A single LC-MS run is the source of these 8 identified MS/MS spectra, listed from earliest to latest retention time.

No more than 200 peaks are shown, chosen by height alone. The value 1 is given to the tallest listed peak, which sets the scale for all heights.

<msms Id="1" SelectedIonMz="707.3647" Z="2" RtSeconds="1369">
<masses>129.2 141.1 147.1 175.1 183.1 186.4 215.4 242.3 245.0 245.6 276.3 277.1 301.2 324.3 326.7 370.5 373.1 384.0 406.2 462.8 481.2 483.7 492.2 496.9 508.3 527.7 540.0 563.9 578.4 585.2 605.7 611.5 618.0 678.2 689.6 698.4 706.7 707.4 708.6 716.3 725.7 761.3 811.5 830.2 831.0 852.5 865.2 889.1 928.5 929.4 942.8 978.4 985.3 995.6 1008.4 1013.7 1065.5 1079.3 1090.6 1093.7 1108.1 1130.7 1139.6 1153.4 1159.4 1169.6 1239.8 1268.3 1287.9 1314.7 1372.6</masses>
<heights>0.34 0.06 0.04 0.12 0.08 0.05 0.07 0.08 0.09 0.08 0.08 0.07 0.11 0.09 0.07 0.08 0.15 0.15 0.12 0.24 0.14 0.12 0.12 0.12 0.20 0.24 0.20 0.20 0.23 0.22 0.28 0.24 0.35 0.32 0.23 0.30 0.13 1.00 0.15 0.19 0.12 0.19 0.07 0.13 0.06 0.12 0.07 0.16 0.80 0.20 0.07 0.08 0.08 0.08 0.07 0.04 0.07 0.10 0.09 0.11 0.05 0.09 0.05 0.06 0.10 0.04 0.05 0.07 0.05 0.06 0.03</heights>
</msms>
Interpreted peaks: 928.5 y10+, 618.0 y6+, 129.2 y1-H2O+, 698.4 prec-H2O++, 689.6 y7+, 929.4 y10+ 13C, 406.2 y4+, 245.0 b2+, 1008.4 b10+, 1239.8 a13+, 1169.6 y12+, 147.1 y1+
Match: DEIKPAAAPDTASK
How sure: 98%
Formula: C60H100N16O23 | Intensity explained: 25% | Protein's organism: Danio rerio | Order taken from the database: D1-E2, I3-K4, P5-A7, P9-D10, T11-S13

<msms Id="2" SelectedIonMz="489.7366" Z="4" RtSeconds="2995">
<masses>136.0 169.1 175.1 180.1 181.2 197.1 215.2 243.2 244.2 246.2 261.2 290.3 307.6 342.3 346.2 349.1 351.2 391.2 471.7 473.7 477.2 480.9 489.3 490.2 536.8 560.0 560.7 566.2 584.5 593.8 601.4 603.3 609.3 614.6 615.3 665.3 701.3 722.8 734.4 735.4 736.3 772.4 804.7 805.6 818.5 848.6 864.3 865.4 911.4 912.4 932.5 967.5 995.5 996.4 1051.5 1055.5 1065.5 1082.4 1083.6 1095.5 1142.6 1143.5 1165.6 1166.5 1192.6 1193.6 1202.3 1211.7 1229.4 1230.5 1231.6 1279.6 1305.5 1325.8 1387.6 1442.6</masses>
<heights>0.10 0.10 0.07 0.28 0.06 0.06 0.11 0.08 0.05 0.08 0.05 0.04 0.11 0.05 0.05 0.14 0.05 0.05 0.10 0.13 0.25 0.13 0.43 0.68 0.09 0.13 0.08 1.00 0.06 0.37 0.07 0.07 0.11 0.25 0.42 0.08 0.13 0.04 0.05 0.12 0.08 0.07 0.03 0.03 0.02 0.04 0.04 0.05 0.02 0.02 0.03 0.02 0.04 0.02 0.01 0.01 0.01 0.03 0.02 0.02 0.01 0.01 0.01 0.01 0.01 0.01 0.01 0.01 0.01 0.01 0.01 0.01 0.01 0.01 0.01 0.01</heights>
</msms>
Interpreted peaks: 566.2 y14+++, 615.3 y15+++, 477.2 y4+, 349.1 y3+, 701.3 y6+, 609.3 y15-H2O+++ or y15-NH3+++, 307.6 y5++, 136.0 immonium Y, 536.8 b13+++ or y13+++, 243.2 b2-H2O+, 772.4 y7+, 175.1 y1+, 351.2 y6++, 261.2 b2+, 848.6 y14++, 932.5 y8+, 1095.5 y9+, 1305.5 y11+
Match: LM(+15.99)SFRPIYC(+57.02)ASHQSSR
How sure: 99%
Formula: C83H130N26O25S2 | Intensity explained: 39% | Protein's organism: Danio rerio | Order taken from the database: S3-R5, P6-I7

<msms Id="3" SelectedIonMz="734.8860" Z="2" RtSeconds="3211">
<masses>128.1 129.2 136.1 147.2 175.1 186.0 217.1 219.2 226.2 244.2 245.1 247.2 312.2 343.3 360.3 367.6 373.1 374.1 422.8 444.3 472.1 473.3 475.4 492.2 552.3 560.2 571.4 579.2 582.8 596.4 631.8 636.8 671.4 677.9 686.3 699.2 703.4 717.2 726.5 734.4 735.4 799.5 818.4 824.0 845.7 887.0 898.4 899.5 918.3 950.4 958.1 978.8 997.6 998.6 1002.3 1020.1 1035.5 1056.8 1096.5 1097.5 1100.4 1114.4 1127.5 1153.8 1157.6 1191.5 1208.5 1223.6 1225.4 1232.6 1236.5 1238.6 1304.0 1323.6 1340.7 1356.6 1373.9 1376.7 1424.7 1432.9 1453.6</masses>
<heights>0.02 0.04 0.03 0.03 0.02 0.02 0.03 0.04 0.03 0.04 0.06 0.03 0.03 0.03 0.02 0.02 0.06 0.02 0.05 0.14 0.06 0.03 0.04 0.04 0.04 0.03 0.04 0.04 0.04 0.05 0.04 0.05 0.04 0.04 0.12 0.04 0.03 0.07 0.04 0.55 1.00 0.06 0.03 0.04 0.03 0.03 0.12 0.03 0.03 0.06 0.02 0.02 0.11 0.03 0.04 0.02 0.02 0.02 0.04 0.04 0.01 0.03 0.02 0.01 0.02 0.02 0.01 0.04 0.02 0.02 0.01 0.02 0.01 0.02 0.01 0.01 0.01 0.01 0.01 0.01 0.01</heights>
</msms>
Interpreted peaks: 898.4 y8+, 686.3 y6+, 997.6 y9+, 373.1 b3+, 799.5 y7+, 472.1 b4+, 245.1 b2+, 571.4 b5+, 1096.5 y10+, 217.1 a2+, 998.6 y9+ 13C, 899.5 y8+ 13C, 147.2 y1+, 1191.5 b11-H2O+, 1035.5 b9+
Match: DEQVVVLHDSSLK
How sure: 99%
Formula: C63H105N17O23 | Intensity explained: 19% | Protein's organism: Danio rerio | Order taken from the database: D1-E2, H8-D9, S10-L12

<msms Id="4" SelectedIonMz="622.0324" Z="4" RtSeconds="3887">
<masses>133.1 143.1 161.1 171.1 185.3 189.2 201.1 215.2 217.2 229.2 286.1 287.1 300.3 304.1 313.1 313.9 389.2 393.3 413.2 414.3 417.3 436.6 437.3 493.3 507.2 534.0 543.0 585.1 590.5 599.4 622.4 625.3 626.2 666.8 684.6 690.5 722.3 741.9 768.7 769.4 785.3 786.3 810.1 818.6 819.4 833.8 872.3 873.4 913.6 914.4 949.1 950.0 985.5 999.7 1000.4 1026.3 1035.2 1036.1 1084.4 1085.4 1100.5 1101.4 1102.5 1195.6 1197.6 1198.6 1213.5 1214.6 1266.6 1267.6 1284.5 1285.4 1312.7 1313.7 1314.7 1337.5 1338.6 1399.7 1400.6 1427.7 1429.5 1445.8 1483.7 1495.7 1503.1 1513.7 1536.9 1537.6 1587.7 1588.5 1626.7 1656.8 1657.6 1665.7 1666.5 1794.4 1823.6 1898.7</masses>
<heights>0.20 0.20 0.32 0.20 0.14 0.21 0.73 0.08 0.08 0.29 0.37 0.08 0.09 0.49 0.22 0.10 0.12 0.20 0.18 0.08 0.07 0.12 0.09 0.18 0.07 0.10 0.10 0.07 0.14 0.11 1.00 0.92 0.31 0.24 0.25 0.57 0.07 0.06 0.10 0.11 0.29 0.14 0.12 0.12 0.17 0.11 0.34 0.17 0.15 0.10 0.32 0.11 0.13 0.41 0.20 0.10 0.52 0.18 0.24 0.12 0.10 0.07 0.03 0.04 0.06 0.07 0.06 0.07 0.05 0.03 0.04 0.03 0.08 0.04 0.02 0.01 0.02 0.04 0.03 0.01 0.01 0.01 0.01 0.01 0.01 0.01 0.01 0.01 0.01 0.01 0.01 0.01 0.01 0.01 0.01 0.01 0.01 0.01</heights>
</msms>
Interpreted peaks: 625.3 y5+, 690.5 y18+++, 1035.2 y18++, 304.1 b3+, 999.7 y17++, 286.1 b3-H2O+, 872.3 y7+, 949.1 y16++, 161.1 a2+, 626.2 y5+ 13C, 785.3 y6+, 684.6 b13-H2O++ or y18-H2O+++, 666.8 y17+++, 313.1 y5++, 189.2 b2+, 393.3 y6++, 171.1 b2-H2O+, 413.2 y3+, 493.3 y8++, 873.4 y7+ 13C, 913.6 y15++, 786.3 y6+ 13C, 985.5 y8+, 389.2 a4+, 833.8 y14++, 1100.5 y9+, 768.7 y13++, 1312.7 y11+, 1101.4 y9+ 13C, 417.3 b4+, 741.9 b14-H2O++, 1213.5 y10+, 1399.7 y12+, 1313.7 y11+ 13C, 1195.6 y10-H2O+, 1400.6 y12+ 13C, 1666.5 y14+ 13C, 1665.7 y14+
Match: STDIATAC(+57.02)EHSVLDLSC(+57.02)PDHTR
How sure: 99%
Formula: C100H161N31O39S2 | Intensity explained: 57% | Order taken from the database: S1-T2, P18-D19, H20-R22

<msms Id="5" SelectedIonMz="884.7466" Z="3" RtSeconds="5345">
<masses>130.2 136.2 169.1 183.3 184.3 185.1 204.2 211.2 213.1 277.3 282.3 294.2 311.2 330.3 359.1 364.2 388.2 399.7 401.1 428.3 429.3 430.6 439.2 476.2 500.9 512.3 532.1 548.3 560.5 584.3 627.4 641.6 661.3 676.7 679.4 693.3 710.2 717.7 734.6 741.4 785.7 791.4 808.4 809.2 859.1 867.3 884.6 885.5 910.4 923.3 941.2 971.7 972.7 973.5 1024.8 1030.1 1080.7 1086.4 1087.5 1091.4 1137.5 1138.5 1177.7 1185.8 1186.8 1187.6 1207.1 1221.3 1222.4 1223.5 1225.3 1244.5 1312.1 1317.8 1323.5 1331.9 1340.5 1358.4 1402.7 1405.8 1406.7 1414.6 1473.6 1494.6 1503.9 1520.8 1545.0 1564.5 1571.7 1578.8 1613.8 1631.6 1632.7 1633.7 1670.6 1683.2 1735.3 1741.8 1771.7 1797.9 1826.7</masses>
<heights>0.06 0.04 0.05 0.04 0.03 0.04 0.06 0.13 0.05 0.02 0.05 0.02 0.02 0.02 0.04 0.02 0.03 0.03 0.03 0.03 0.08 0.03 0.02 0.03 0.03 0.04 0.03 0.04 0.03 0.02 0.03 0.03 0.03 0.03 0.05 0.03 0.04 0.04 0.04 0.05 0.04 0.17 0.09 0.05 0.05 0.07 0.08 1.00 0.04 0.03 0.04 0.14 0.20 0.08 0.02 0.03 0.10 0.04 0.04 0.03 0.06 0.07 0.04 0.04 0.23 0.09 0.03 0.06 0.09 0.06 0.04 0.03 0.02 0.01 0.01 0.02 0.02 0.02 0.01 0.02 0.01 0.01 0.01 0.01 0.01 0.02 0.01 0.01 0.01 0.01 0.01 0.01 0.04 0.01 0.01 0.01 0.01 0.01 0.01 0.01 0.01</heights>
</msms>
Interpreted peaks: 791.4 y7-NH3+ or y21+++, 971.7 y8+ or b18++, 211.2 b2+, 808.4 y7+, 130.2 y1-NH3+, 1137.5 y20++, 204.2 y2+, 282.3 b3+, 710.2 b7+, 136.2 immonium Y, 1225.3 b22++, 548.3 y5+, 183.3 a2+, 1086.4 y9+, 923.3 b17++, 476.2 b5-H2O+, 388.2 y4+, 1631.6 y14+, 1613.8 y14-H2O+
Match: LPAPDTDPTLSSYAHDYPYC(+57.02)LAGK
How sure: 99%
Formula: C119H174N28O39S | Intensity explained: 22% | Protein's organism: Danio rerio | Order taken from the database: L1-P2, D5-D7, P8-L10, S11-H15, D16-Y17, P18-Y19, L21-A22, G23-K24

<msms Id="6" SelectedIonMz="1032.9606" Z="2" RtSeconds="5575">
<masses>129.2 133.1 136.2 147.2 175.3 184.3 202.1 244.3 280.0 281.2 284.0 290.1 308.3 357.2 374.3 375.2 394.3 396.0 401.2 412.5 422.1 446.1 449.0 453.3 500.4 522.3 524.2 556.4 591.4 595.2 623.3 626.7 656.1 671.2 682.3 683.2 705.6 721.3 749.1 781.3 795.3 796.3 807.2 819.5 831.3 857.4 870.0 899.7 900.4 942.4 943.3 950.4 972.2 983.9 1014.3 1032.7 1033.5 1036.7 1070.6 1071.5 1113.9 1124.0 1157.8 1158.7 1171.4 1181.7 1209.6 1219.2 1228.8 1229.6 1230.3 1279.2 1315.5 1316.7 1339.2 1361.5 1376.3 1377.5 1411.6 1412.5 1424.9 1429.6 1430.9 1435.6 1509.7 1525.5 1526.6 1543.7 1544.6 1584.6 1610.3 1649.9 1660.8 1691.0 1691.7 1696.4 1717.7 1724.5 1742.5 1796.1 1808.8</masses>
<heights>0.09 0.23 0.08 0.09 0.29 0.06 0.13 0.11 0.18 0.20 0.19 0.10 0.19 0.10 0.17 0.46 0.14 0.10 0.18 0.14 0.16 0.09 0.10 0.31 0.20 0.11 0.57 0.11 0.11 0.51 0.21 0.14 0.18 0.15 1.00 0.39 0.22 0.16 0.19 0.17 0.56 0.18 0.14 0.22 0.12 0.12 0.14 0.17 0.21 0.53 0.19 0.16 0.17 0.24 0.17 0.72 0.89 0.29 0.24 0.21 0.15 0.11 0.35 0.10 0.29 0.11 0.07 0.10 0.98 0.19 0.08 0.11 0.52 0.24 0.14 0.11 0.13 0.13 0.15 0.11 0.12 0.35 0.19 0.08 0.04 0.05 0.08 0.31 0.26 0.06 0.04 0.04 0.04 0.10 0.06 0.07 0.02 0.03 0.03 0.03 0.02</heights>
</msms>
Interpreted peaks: 682.3 y6+, 1228.8 y11+, 524.2 y4+, 795.3 y7+, 942.4 y8+, 1315.5 y12+, 595.2 y5+, 375.2 b3+, 683.2 y6+ 13C, 1429.6 y13+, 453.3 y3+, 1543.7 y14+, 1171.4 y10+, 175.3 y1+, 1544.6 y14+ 13C, 1070.6 y9+, 1316.7 y12+ 13C, 1229.6 y11+ 13C, 943.3 y8+ 13C, 796.3 y7+ 13C, 1411.6 y13-H2O+, 522.3 b4+, 1412.5 y13-H2O+ 13C, 290.1 y2+, 357.2 b3-H2O+, 136.2 immonium Y, 1526.6 y14-NH3+, 1584.6 a15+, 1525.5 y14-H2O+
Match: DVC(+57.02)FNNSGTQFLSAAYDR
How sure: 99%
Formula: C88H129N25O31S | Intensity explained: 46% | Protein's organism: Danio rerio | Order taken from the database: D1-C3

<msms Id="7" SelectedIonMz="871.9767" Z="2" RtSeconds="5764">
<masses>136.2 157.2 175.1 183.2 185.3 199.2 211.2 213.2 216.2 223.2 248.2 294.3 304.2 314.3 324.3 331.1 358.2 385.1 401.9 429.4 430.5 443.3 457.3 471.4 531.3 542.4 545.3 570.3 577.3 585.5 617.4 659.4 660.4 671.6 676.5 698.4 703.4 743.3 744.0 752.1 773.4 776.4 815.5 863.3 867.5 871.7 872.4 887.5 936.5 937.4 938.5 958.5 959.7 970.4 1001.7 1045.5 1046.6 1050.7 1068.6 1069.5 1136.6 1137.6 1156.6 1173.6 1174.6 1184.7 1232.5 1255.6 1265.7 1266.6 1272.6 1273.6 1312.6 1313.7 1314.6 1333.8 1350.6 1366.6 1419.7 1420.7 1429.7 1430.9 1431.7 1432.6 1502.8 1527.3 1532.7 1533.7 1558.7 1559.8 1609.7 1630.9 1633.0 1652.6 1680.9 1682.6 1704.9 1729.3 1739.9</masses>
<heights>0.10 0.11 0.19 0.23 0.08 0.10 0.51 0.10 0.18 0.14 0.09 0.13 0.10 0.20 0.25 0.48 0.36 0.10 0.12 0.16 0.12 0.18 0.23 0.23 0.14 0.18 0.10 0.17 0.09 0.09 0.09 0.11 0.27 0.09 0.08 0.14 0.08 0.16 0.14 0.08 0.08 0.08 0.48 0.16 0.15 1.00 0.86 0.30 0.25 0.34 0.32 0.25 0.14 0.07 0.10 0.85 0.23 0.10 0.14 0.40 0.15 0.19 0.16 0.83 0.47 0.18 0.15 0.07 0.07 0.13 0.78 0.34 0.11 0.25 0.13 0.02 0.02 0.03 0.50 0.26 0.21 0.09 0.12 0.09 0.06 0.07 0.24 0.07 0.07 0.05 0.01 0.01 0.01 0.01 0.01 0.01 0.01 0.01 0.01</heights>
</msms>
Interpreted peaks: 1045.5 y9+, 1173.6 y10+, 1272.6 y11+, 211.2 b2+, 1419.7 y12+, 815.5 y14++, 1174.6 y10+ 13C, 1273.6 y11+ 13C, 887.5 y7+, 660.4 y5+, 1420.7 y12+ 13C, 958.5 y8+, 324.3 b3+, 1532.7 y13+, 471.4 b4+, 1046.6 y9+ 13C, 183.2 a2+, 175.1 y1+, 1184.7 a11+, 542.4 a5+, 443.3 a4+, 570.3 b5+, 1156.6 y10-NH3+, 531.3 y4+, 698.4 b6+, 157.2 y1-H2O+, 304.2 y2+, 773.4 y6+, 1533.7 y13+ 13C, 1255.6 y11-NH3+, 970.4 b9+
Match: LPLFVQSANLEVQER
How sure: 99%
Formula: C78H127N21O24 | Intensity explained: 47% | Protein's organism: Danio rerio | Order taken from the database: V12-Q13

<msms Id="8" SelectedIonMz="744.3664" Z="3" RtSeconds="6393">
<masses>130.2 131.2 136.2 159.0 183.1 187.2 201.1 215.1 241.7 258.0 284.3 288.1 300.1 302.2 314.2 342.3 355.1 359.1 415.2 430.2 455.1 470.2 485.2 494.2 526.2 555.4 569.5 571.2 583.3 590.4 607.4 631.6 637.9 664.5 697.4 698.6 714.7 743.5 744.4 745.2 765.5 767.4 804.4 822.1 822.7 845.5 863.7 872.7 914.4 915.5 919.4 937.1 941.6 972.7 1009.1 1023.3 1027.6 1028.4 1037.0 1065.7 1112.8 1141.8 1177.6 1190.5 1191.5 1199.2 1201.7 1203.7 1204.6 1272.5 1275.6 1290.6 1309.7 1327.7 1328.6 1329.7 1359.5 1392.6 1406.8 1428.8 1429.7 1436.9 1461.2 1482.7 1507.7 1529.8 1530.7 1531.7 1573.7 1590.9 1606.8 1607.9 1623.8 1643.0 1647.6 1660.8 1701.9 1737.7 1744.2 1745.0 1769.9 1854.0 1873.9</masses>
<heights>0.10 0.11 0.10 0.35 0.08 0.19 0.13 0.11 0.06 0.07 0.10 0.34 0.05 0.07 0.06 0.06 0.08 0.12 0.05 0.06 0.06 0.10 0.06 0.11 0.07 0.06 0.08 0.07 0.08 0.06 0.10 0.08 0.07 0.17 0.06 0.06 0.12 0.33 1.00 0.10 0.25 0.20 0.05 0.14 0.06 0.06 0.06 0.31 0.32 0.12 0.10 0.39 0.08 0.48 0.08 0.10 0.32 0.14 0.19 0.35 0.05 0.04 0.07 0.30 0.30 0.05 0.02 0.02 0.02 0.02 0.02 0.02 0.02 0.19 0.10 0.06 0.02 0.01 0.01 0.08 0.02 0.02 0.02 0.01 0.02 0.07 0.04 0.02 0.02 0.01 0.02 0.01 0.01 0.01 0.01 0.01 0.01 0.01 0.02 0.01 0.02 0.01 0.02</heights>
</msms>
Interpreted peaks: 972.7 y16++, 937.1 y15++, 1065.7 y18++, 159.0 b2+, 288.1 b3+, 914.4 y7+, 1027.6 y8+, 872.7 y14++, 1190.5 y9+, 765.5 y12++, 767.4 y6+, 1327.7 y10+, 1037.0 y17++, 664.5 y10++, 1028.4 y8+ 13C, 822.1 y13++, 359.1 b4+, 714.7 y11++, 915.5 y7+ 13C, 494.2 y4+, 470.2 b5-H2O+, 1328.6 y10+ 13C, 607.4 y5+, 136.2 immonium Y, 1428.8 y11+, 571.2 b6-H2O+, 1529.8 y12+, 1530.7 y12+ 13C, 1429.7 y11+ 13C, 1606.8 b14-H2O+, 1643.0 y13+, 1737.7 b15+, 1607.9 b14-H2O+ 13C
Match: TGEAETITTHYLFC(+57.02)LGVYR
How sure: 99%
Formula: C100H151N25O31S | Intensity explained: 52% | Order taken from the database: G16-R19

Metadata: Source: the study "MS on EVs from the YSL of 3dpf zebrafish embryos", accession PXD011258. The sample analysed here came from Danio rerio. Conditions of this sample: material: extracellular vesicles. The proteins had been digested by trypsin. Acquisition details: instrument LTQ Orbitrap, fragmentation HCD. Low-resolution MS/MS; allow 0.5 m/z on fragment masses.